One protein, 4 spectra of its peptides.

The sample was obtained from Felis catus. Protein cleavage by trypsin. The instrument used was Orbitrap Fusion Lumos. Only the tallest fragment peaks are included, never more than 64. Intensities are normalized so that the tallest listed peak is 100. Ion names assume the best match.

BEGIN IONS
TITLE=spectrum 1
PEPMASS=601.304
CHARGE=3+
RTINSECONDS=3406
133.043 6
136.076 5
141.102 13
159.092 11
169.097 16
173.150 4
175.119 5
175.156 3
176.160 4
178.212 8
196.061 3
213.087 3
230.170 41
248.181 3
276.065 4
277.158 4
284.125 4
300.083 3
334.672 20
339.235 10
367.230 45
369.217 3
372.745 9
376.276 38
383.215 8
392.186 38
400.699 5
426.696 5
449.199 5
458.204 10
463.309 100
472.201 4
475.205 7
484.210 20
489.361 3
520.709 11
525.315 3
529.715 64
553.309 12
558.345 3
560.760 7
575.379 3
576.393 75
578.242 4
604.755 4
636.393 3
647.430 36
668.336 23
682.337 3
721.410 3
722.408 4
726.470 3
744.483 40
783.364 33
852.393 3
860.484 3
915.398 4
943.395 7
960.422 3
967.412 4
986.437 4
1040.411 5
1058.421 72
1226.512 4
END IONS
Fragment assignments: 376.276: y1 +K(tmt), 463.309: y2 +S, 576.393: y3 +L, 647.430: y4 +A, 744.483: y5 +P, 372.745: y5 2+, 367.230: b1 +(tmt)-H, 553.309: b2 +W, 277.158: b2 2+, 668.336: b3 +D, 334.672: b3 2+, 783.364: b4 +D, 392.186: b4 2+, 943.395: b5 +C(cam), 472.201: b5 2+, 1058.421: b6 +D, 529.715: b6 2+, 578.242: b7 2+ +P, 1226.512: b8 +A, 726.470: y5-H2O, 1040.411: b6-H2O, 520.709: b6-H2O 2+, 604.755: b8-H2O 2+, 339.235: a1, 525.315: a2, 915.398: a5, 141.102: PA-CO internal, 169.097: PA internal, 213.087: DP internal, 276.065: DC(cam) internal, 284.125: DPA internal, 369.217: PALS internal, 133.043: immonium C(cam), 159.092: immonium W, 230.170: tag ion
Matches: {"(tmt)-HWDDC(cam)DPALSK(tmt)": "high, 99%"}

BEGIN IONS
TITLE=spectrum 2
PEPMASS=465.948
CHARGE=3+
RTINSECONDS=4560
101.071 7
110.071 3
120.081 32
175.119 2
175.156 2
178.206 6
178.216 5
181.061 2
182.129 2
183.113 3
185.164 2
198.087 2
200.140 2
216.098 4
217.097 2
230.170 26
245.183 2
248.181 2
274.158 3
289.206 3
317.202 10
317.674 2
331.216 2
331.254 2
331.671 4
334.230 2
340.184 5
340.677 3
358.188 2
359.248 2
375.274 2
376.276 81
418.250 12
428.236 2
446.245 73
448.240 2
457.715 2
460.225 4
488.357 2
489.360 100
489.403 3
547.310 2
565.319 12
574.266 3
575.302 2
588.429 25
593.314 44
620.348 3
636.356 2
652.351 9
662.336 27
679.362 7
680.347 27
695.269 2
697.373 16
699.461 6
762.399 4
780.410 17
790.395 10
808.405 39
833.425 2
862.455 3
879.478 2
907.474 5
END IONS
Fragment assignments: 376.276: y1 +K(tmt), 489.360: y2 +L, 245.183: y2 2+, 588.429: y3 +V, 317.202: b1 +(tmt)-S, 446.245: b2 +E, 593.314: b3 +F, 680.347: b4 +S, 808.405: b5 +Q, 907.474: b6 +V, 359.248: y1-NH3, 699.461: y4-NH3, 428.236: b2-H2O, 575.302: b3-H2O, 662.336: b4-H2O, 790.395: b5-H2O, 289.206: a1, 418.250: a2, 565.319: a3, 652.351: a4, 780.410: a5, 879.478: a6, 198.087: SQ-H2O internal, 216.098: SQ internal, 101.071: immonium Q, 120.081: immonium F, 230.170: tag ion
Matches: {"(tmt)-SEFSQVLK(tmt)": "high, 99%"}

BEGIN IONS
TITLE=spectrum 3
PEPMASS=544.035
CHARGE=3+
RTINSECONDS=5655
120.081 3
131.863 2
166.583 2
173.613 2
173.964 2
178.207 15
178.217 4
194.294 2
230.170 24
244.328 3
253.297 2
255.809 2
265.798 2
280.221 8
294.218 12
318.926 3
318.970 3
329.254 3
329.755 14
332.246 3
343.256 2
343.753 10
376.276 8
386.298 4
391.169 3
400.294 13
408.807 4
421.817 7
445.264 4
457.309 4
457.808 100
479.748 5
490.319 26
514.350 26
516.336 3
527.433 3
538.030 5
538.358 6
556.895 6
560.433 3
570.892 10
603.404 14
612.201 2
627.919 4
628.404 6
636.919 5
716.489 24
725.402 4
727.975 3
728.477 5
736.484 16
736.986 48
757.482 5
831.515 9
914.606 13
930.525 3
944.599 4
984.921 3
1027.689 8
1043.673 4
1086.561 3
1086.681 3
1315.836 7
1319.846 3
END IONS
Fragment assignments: 376.276: y1 +K(tmt), 490.319: y2 +N, 603.404: y3 +I, 716.489: y4 +L, 831.515: y5 +D, 944.599: y6 +L, 1043.673: y7 +V, 294.218: b1 2+ +(tmt)-K(tmt), 343.753: b2 2+ +V, 400.294: b3 2+ +L, 914.606: b4 +D, 457.808: b4 2+, 1027.689: b5 +L, 514.350: b5 2+, 570.892: b6 2+ +I, 627.919: b7 2+ +N, 538.030: parent-H2O 3+, 538.358: parent-NH3 3+, 230.170: tag ion
Matches: {"(tmt)-K(tmt)VLDLINK(tmt)": "high, 99%"}

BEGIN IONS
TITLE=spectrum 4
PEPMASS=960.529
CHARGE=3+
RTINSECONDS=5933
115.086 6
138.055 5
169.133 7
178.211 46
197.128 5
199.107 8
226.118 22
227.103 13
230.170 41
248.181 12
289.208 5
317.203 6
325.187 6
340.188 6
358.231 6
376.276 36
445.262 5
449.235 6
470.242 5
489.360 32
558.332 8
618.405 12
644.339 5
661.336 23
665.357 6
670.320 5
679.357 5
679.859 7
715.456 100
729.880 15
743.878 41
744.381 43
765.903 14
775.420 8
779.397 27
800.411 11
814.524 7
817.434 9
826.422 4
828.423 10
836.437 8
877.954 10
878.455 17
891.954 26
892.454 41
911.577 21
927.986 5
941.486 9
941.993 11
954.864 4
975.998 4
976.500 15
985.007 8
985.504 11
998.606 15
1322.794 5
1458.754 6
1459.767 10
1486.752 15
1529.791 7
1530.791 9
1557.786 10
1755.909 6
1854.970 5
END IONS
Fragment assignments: 376.276: y1 +K(tmt), 489.360: y2 +L, 618.405: y3 +E, 715.456: y4 +P, 358.231: y4 2+, 814.524: y5 +V, 911.577: y6 +P, 998.606: y7 +S, 1322.794: y10 +PQV, 317.203: b1 +(tmt)-S, 445.262: b2 +Q, 661.336: b4 +TD, 817.434: b5 +R, 679.357: b10 2+, 1486.752: b11 +E, 743.878: b11 2+, 1557.786: b12 +A, 779.397: b12 2+, 891.954: b14 2+ +PQ, 941.486: b15 2+ +V, 985.007: b16 2+ +S, 800.411: b5-NH3, 449.235: b6-NH3 2+, 975.998: b16-H2O 2+, 289.208: a1, 1458.754: a11, 1529.791: a12, 169.133: PV-CO internal, 197.128: PV internal, 199.107: PE-CO internal, 226.118: PQ internal, 227.103: PE internal, 325.187: PQV internal, 340.188: PEL internal, 470.242: PPFQ internal, 670.320: PPFQAE internal, 230.170: tag ion, 679.859: b10 2+ M+1, 744.381: b11 2+ M+1, 892.454: b14 2+ M+1, 941.993: b15 2+ M+1, 985.504: b16 2+ M+1, 1459.767: a11 M+1, 1530.791: a12 M+1
Matches: {"(tmt)-SQTDRPPFQAEAPQVSPVPELK(tmt)": "high, 99%"}

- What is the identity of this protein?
  Histidine-rich glycoprotein (HRG, A0ABI7ZG80).

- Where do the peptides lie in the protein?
  KVLDLINK (50-57), HWDDCDPALSK (102-112), SQTDRPPFQAEAPQVSPVPELK (322-343), SEFSQVLK (545-552).

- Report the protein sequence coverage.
  49 of its 571 residues (9%).